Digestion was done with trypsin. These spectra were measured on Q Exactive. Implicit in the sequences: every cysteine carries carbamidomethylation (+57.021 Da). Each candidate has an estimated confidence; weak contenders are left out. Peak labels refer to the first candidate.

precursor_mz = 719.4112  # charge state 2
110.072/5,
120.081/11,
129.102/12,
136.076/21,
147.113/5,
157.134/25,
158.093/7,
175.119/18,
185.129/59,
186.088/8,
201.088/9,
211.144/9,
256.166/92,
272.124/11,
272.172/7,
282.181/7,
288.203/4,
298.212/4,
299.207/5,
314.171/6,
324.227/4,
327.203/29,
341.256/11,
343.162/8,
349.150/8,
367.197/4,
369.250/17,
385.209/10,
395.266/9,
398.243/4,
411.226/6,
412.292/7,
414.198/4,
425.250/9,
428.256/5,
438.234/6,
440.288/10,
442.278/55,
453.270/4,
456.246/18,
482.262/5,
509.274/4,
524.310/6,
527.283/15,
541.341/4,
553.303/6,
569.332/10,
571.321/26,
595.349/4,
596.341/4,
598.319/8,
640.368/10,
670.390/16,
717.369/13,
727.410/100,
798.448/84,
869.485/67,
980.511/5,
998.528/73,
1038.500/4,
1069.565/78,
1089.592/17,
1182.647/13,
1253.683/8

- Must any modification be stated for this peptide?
  No.

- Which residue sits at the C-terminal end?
  Arginine, i.e. R.

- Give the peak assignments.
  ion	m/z
a2	157.134
y1-NH3	158.093
y1	175.119
b2	185.129
int AE	201.088
b3	256.166
int AEA	272.124
int LAL	298.212
int LAE	314.171
a4	341.256
int AEAA	343.162
b4	369.250
int ALAE	385.209
a5	412.292
y4-NH3	425.250
b5	440.288
y4	442.278
b6	569.332
y5	571.321
b7	640.368
y6	670.390
y7	727.410
y8	798.448
y9	869.485
y10-H2O	980.511
y10	998.528
y11	1069.565
y12	1182.647
y13	1253.683

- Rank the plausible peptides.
  ALALAEAAGVEPAVR (prob. 99%)

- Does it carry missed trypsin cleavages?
  Zero.

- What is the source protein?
  S-adenosylmethionine synthase (metK, A0AB73FU94, Burkholderia ubonensis), residues 379 to 393.